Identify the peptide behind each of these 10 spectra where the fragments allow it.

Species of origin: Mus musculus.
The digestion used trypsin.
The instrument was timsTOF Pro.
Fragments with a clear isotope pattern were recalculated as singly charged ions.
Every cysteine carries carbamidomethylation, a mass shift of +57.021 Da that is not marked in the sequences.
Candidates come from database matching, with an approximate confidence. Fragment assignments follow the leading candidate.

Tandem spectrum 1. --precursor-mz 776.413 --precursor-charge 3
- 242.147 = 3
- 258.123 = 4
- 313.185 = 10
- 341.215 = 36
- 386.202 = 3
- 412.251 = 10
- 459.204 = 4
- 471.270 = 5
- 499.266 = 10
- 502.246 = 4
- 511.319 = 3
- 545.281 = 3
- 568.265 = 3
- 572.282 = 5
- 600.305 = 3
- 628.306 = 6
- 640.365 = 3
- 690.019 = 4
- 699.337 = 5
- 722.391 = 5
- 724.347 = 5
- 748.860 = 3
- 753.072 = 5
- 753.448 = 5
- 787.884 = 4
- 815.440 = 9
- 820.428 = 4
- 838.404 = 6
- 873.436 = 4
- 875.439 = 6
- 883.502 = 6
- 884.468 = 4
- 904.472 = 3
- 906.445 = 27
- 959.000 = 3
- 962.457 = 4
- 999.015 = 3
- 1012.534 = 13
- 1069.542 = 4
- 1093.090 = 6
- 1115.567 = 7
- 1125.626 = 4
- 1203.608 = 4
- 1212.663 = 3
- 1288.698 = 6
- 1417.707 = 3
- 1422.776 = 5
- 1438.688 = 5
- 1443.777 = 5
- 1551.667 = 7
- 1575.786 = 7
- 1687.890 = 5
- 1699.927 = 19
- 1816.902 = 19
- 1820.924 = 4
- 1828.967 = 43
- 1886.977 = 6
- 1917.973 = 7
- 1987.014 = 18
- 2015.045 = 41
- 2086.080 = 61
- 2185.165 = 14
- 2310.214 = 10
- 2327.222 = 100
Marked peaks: y3 +PPK (341.215) | y4 +A (412.251) | y5 +V (511.319) | y6 +E (640.365) | y7 +I (753.448) | y8 +E(na) (904.472) | y13 (1443.777) | y13^2+ (722.391) | y16 +AGK (1699.927) | y17 +E (1828.967) | y18 +W (2015.045) | y19 +A (2086.080) | y20 +V (2185.165) | y20^2+ (1093.090) | b3 +AAV (242.147) | b4 +A (313.185) | b5 +W (499.266) | b6 +E (628.306) | b7 +A (699.337) | b9 +GK (884.468) | b15^2+ (787.884) | b16 +I (1687.890) | b17 +E (1816.902) | b19 +VA (1987.014) | y18-H2O^2+ (999.015) | a5 (471.270) | prec (2327.222) | internal AW (258.123) | internal EAGK (386.202)
Top candidate: AAVAWEAGKPLSIEEIEVAPPK, carrying a sodium ion in place of a proton (+21.982 Da) at an undetermined site
Confidence: probable, 90%
Taxon: Mus musculus; Neutral mass: 2326.217 Da

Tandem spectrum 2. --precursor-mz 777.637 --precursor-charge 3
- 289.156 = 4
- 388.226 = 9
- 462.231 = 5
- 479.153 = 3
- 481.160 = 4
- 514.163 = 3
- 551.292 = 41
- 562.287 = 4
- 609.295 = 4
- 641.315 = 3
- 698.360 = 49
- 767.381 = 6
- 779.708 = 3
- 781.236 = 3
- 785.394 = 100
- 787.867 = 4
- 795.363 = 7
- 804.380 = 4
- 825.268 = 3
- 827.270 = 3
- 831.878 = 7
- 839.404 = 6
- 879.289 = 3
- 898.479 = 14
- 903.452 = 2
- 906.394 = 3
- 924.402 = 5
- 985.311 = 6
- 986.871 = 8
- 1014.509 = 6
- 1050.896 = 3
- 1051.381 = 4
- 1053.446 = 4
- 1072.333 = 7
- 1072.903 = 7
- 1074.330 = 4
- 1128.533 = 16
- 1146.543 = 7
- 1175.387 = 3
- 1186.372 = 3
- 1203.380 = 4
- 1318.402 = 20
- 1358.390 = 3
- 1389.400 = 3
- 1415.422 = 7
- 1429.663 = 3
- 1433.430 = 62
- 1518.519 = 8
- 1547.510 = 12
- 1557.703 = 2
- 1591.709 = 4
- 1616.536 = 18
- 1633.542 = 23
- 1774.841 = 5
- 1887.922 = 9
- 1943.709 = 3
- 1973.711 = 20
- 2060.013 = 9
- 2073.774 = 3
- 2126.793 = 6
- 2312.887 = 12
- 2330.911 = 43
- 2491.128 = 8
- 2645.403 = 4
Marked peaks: y3 +VNR (388.226) | y4 +Y (551.292) | y5 +F (698.360) | y6 +S (785.394) | y7 +L (898.479) | y9 +DD (1128.533) | y16^2+ (986.871) | y17 +T (2073.774) | y18^2+ +A (1072.903) | b9 (985.311) | b11 +SM (1203.380) | b12 +D (1318.402) | b13 +D (1433.430) | b15 +LS (1633.542) | b17 +FY (1943.709) | y6-H2O (767.381) | y18-H2O (2126.793) | b13-H2O (1415.422) | prec (2330.911)
Top candidate: SVATP(ox)EGECSMDDLSFYVNR with a calcium ion in place of two protons (+37.947 Da); the site is not settled
Confidence: possible, 50%
Alternative assignments: SVATPEGECSM(ox)DDLSFYVNR and a calcium ion in place of two protons (+37.947 Da), position not fixed by the fragments, possible, 40%
The fragments leave the site open.
Taxon: Mus musculus; Neutral mass: 2329.889 Da

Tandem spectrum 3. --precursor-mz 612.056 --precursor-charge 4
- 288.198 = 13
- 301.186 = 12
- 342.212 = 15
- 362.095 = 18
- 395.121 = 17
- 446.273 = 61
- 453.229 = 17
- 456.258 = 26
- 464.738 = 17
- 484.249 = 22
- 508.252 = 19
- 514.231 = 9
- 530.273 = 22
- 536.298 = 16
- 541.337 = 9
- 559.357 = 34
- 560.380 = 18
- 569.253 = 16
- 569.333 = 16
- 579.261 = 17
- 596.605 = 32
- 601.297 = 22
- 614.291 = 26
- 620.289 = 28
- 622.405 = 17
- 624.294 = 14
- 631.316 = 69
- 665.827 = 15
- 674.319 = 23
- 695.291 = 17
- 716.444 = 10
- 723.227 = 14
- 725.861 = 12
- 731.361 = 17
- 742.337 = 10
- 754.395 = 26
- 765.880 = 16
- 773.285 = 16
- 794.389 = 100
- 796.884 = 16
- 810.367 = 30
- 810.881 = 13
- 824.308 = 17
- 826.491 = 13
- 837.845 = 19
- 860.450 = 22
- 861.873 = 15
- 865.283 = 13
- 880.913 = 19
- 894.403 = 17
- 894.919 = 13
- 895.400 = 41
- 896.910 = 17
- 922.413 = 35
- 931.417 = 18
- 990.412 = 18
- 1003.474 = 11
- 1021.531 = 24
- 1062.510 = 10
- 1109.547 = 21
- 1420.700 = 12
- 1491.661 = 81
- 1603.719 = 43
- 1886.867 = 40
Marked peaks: y2 +IR (288.198) | y4 +SA (446.273) | y5 +I (559.357) | y8 +Q(-nh3)GV (826.491) | b4 (484.249) | b5 +F (631.316) | b6 +Y (794.389) | b12 (1491.661) | b13^2+ +Q (810.367) | b15^2+ +Q(-nh3)G (894.403) | b15^3+ (596.605) | b16 +V (1886.867) | y3-NH3 (342.212) | y5-H2O (541.337) | b5-NH3 (614.291) | a4 (456.258) | internal RPEF (530.273)
Top candidate: TRPEFYLNSHMDQQ(-nh3)GVISAIR
Confidence: unlikely, 35%
Neutral mass: 2444.195 Da

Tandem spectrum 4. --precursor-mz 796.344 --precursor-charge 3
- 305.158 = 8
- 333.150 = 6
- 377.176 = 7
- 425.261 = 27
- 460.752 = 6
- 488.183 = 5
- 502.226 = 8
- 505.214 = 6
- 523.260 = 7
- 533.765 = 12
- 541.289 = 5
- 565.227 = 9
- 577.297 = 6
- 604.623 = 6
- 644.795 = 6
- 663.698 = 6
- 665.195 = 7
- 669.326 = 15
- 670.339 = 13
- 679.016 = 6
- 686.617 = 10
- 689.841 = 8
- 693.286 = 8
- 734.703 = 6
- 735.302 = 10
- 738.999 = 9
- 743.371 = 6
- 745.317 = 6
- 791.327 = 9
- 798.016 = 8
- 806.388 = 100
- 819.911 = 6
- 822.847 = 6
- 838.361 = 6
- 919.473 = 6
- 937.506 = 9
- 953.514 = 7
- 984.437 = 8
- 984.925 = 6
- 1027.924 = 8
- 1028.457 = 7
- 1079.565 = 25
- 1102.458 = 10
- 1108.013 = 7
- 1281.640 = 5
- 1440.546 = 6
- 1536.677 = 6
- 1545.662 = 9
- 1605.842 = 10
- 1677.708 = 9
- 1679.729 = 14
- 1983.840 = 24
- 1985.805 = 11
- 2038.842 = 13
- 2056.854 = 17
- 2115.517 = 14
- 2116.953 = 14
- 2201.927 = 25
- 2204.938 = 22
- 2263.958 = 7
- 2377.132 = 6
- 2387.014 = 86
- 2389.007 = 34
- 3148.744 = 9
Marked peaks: y3 +HLR (425.261) | y5 +ED (669.326) | y6 +H (806.388) | y7 +I (919.473) | y8^2+ +F (533.765) | y11 +ASG (1281.640) | y16 (1983.840) | y17^2+ +A (1027.924) | y18 +F (2201.927) | b3 +NAF (333.150) | y4-NH3 (523.260) | b6-H2O (693.286) | a3 (305.158) | prec (2387.014)
Top candidate: NAFACFDEEASGFIHEDHLR plus a sodium ion in place of a proton (+21.982 Da), site not determined
Confidence: possible, 40%
Neutral mass: 2386.010 Da

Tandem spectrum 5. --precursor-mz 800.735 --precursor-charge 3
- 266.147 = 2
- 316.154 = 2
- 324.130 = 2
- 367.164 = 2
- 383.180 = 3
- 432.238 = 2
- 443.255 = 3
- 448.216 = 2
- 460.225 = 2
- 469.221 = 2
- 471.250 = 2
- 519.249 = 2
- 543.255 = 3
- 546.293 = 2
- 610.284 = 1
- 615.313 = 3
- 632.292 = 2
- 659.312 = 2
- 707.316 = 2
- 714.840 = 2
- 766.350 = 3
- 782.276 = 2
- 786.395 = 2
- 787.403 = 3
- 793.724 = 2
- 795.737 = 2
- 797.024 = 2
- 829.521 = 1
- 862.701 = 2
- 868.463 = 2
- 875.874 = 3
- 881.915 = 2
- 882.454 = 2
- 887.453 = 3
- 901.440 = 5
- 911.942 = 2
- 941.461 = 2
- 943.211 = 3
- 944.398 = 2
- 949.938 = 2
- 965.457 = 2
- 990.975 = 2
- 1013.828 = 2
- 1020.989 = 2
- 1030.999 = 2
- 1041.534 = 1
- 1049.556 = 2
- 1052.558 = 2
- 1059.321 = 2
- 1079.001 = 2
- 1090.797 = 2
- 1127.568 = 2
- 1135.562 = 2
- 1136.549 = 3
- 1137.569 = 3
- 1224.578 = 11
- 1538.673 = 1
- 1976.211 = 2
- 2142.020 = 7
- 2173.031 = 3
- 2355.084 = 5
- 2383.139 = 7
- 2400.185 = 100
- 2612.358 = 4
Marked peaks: y16^2+ (965.457) | y18 +NE (2173.031) | y19^2+ +V (1136.549) | b4 (471.250) | b7 +STQ (787.403) | b8 +N (901.440) | b10 +WH (1224.578) | b15^2+ (911.942) | b19^2+ (1127.568) | y17-H2O^2+ (1020.989) | prec (2400.185)
Top candidate: KVNESTQNWHQLEN(deam)IGNFIK
Confidence: possible, 50%
Alternative assignments: KVNESTQNWHQ(deam)LENIGNFIK, unlikely, 20%; KVNESTQNWHQLENIGN(deam)FIK, unlikely, 5%
The fragments leave the site open.
Neutral mass: 2399.183 Da

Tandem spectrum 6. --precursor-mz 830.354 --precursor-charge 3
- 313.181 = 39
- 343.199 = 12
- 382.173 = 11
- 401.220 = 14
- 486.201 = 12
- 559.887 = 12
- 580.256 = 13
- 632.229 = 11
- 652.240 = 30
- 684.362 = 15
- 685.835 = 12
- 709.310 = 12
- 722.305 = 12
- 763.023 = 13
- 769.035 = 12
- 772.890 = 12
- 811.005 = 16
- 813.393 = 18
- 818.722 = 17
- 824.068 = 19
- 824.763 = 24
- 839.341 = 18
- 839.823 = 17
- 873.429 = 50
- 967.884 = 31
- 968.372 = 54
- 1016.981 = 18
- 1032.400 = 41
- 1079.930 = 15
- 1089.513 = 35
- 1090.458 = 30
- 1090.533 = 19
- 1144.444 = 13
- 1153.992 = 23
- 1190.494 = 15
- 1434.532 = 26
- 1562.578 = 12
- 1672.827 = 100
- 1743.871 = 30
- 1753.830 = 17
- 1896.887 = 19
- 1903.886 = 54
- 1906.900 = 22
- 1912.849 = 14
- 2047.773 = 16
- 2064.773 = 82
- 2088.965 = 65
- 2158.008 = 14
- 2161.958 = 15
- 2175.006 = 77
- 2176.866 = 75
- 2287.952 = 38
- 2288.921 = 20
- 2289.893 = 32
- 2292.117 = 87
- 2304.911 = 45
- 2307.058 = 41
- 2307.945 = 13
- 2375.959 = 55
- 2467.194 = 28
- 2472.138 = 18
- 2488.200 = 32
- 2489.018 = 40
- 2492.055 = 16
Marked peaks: y12 (1434.532) | y16^2+ (967.884) | y17^2+ +E (1032.400) | y18 +L (2176.866) | y19 +Q (2304.911) | y20 +A (2375.959) | b3 +IAQ (313.181) | b6 +LEE (684.362) | b7 +E (813.393) | y10-CH4SO (1090.458) | y18-H2O^2+ (1079.930) | y19-NH3^2+ (1144.444)
Top candidate: IAQLEEELEEEQGNM(ox)EAMSDR plus a sodium ion in place of a proton (+21.982 Da), site not determined
Confidence: unlikely, 25%
Alternative assignments: IAQLEEELEEEQGNMEAM(ox)SDR, carrying a sodium ion in place of a proton (+21.982 Da) at an undetermined site, unlikely, 10%
The fragments leave the site open.
Neutral mass: 2488.040 Da

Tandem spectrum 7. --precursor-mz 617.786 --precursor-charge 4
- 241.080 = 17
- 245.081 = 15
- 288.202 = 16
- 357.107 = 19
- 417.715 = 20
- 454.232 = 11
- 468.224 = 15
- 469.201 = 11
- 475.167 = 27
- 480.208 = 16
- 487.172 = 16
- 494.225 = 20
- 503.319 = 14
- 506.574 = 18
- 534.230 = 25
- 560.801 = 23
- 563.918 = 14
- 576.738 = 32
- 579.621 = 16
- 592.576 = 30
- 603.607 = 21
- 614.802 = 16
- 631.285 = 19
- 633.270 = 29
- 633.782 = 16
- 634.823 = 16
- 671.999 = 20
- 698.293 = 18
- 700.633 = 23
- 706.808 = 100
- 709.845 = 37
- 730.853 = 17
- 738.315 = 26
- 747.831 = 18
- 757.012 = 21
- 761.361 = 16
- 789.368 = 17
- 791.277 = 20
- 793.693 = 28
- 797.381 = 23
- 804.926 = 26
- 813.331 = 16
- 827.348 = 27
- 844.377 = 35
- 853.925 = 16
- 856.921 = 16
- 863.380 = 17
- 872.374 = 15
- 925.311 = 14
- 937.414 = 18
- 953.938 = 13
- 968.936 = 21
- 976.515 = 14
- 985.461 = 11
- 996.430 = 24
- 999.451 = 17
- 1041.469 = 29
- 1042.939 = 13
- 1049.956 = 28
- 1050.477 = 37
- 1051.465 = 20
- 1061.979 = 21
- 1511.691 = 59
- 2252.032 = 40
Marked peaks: y9^2+ (576.738) | y10^2+ +L (633.270) | y11^2+ +F (706.808) | y12 +V (1511.691) | y16^2+ (999.451) | y17^2+ +T (1049.956) | b8 (844.377) | y11-NH3^2+ (698.293) | y12-NH3^2+ (747.831) | y17-NH3^2+ (1041.469) | y19-NH3 (2252.032) | b5-NH3 (454.232) | b8-NH3 (827.348) | internal TEED (475.167)
Top candidate: AQGLTEEDIVFLPQPDKCIQE with a calcium ion in place of two protons (+37.947 Da) (unlocalised)
Confidence: possible, 40%
Neutral mass: 2467.115 Da

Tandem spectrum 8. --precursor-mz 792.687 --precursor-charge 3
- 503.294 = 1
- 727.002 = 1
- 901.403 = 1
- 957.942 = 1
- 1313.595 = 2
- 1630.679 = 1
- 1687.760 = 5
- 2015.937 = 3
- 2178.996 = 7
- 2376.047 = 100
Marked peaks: y4 (503.294) | b14 (1630.679) | prec (2376.047)
Top candidate: NNYATMRPDSTEIDQDTINR and a sodium ion in place of a proton (+21.982 Da), position not fixed by the fragments
Confidence: possible, 40%
Neutral mass: 2375.039 Da

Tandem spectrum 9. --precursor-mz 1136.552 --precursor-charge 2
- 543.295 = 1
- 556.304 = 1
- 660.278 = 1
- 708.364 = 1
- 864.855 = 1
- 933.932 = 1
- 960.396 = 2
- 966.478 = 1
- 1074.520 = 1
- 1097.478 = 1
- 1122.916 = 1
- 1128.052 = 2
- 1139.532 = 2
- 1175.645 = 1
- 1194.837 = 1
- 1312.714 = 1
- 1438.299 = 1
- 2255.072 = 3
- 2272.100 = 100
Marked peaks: y10 (1175.645) | y11 +H (1312.714) | b6 (660.278) | b8 +NW (960.396) | b9 +H (1097.478) | prec-NH3^2+ (1128.052) | prec (2272.100)
Top candidate: VN(deam)ESTQNWHQLENIGNFIK
Confidence: possible, 40%
Alternative assignments: VNESTQ(deam)NWHQLENIGNFIK, unlikely, 15%; VNESTQN(deam)WHQLENIGNFIK, unlikely, 5%
The fragments leave the site open.
Neutral mass: 2271.089 Da

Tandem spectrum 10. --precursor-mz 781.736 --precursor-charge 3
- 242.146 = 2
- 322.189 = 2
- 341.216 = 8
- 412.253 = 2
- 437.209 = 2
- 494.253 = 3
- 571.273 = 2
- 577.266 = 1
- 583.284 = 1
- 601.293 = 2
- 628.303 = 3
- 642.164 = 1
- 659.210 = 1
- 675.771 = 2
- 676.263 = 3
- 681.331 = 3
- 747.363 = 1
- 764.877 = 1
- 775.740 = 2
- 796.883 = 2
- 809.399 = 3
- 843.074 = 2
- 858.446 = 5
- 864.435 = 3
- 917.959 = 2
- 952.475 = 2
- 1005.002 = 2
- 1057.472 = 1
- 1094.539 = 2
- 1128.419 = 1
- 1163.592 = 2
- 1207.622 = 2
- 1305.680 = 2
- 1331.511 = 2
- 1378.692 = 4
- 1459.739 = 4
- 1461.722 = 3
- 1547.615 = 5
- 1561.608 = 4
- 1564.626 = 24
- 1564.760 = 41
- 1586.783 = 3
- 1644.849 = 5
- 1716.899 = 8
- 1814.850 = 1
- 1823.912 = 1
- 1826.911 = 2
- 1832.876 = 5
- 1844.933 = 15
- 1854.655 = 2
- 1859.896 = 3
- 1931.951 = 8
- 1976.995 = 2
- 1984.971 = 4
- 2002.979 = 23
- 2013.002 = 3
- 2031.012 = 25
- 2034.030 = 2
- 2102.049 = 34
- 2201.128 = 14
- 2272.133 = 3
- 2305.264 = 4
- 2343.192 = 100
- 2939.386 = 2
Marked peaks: y3 +PPK (341.216) | y4 +A (412.253) | y13 (1459.739) | y15 +GK (1644.849) | y16^2+ +A (858.446) | y17 +E (1844.933) | y18 +W (2031.012) | y19 +A (2102.049) | y20 +V (2201.128) | y21 +A (2272.133) | b3 +AAV (242.146) | b6 +AWE (628.303) | b14 (1461.722) | b17 +EIE (1832.876) | b18 +V (1931.951) | b19 +A (2002.979) | y17-H2O (1826.911) | y18-H2O (2013.002) | b7-H2O (681.331) | b17-H2O (1814.850) | b19-H2O (1984.971) | prec-H2O^3+ (775.740) | prec (2343.192)
Top candidate: AAVAWEAGKPLSIEEIEVAPPK, carrying a potassium ion in place of a proton (+37.956 Da) at an undetermined site
Confidence: probable, 90%
Taxon: Mus musculus; Neutral mass: 2342.186 Da